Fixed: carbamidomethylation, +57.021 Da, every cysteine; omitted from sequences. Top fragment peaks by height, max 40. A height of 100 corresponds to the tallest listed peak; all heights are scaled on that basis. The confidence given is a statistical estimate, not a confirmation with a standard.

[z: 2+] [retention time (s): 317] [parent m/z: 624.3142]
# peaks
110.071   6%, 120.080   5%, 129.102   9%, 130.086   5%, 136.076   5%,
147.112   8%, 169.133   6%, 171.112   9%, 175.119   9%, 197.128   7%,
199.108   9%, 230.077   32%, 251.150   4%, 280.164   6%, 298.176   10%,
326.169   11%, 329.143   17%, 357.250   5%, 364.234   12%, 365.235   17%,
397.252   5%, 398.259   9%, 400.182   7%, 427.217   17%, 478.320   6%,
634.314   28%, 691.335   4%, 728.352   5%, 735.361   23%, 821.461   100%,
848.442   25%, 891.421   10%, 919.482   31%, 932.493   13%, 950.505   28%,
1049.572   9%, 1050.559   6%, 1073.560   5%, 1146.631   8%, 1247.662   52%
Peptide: DNVALTPSSTSR
Assignment confidence: 0.99
Also possible: none close
Neutral mass: 1246.614 Da
Residues whose order the peaks leave open: D1-N2, P7-S11
Annotated peaks:
y_1: 175.119
b_2: 230.077
b_3: 329.143
b_4: 400.182
y_6: 634.314
y_7: 735.361
y_8: 848.442
y_9: 919.482

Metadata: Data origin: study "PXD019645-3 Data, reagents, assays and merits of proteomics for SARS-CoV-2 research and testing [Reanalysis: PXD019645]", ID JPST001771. Conditions of this sample: material: cells. The peptides result from digestion with trypsin. The data come from Orbitrap Fusion Lumos.